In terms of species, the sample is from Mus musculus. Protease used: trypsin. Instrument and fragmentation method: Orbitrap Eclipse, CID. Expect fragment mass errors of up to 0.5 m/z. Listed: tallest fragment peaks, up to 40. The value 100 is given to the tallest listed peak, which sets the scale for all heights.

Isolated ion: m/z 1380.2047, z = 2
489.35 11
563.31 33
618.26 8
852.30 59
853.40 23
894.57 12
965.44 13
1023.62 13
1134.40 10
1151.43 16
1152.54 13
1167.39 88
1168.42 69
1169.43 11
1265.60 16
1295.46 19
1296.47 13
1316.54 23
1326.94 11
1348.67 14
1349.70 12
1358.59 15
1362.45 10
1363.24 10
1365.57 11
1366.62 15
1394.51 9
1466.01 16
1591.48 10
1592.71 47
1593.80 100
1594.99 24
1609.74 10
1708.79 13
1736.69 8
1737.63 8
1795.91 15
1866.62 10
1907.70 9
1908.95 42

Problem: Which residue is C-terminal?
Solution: K = lysine.

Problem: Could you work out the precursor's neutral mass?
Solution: 2758.395 Da, where the mass equals 2 times (m/z − 1.00728).

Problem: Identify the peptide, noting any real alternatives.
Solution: (tmt)-SMDSSDLSDGAVTLQEYLELK(tmt)
Reliability: secure, 99%

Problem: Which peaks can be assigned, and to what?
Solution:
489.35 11 y2
563.31 33 b3
618.26 8 y3
852.30 59 b6
853.40 23 b6 iso1
894.57 12 y5
965.44 13 b7
1023.62 13 y6
1134.40 10 ?
1151.43 16 y7
1152.54 13 y7 iso1
1167.39 88 b9
1168.42 69 b9 iso1
1169.43 11 ?
1265.60 16 ?
1295.46 19 b11
1296.47 13 b11 iso1
1316.54 23 ?
1326.94 11 ?
1348.67 14 y9-NH3
1349.70 12 y9-NH3 iso1
1358.59 15 ?
1362.45 10 ?
1363.24 10 ?
1365.57 11 y9
1366.62 15 a12
1394.51 9 b12
1466.01 16 ?
1591.48 10 ?
1592.71 47 y12
1593.80 100 ?
1594.99 24 ?
1609.74 10 ?
1708.79 13 a15
1736.69 8 b15
1737.63 8 b15 iso1
1795.91 15 ?
1866.62 10 ?
1907.70 9 ?
1908.95 42 ?

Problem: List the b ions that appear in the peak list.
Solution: b3, b6, b7, b9, b11, b12 and b15.

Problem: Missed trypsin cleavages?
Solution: None.

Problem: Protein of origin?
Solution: ARF GTPase-activating protein GIT1 (Git1, Q68FF6), residues 419 to 439.

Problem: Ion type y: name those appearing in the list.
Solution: y2, y3, y5, y6, y7, y9 and y12.